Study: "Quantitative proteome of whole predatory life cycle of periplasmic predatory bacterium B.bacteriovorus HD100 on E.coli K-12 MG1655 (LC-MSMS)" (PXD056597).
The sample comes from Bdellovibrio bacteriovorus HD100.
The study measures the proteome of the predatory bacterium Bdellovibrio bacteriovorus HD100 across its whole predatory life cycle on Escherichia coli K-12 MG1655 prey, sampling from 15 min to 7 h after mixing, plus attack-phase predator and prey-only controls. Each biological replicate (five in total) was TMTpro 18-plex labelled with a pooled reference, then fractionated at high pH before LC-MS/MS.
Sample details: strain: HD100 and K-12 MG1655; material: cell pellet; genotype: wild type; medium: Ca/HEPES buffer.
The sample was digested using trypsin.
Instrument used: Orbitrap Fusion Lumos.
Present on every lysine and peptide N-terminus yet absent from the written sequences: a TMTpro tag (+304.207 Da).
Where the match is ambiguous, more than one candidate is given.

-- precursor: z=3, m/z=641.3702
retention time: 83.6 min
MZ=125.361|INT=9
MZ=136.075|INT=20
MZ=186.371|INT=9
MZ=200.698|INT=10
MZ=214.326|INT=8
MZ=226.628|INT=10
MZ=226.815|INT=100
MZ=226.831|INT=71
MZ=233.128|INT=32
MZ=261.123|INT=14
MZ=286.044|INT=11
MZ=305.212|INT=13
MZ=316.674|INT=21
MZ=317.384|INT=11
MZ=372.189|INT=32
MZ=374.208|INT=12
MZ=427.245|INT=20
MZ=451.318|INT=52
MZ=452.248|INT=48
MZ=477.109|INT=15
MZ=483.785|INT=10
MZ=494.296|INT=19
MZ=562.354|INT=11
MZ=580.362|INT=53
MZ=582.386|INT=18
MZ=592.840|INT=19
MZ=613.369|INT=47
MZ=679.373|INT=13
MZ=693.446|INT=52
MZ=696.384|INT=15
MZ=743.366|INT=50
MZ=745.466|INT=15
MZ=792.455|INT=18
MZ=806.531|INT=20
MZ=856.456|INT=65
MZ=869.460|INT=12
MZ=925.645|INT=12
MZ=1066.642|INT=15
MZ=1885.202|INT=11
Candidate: M[Oxidation]YQLPYLLEK
Estimated confidence: secure
Modifications: oxidation on M1
Error: +0.4 ppm
Intensity explained: 44%
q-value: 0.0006
Source protein: Uncharacterized protein (Bd1012, Q6MP53)
Order not shown by the fragments: Y2-Q3, P5-Y6
Annotated peaks: 136.075 (imm. Y), 305.212 (cleaved tag), 374.208 (internal LPY), 451.318 (y1), 452.248 (b1), 562.354 (y2-H2O), 580.362 (y2), 679.373 (b3-CH4SO), 693.446 (y3), 743.366 (b3), 792.455 (b4-CH4SO), 806.531 (y4), 856.456 (b4), 1066.642 (y6)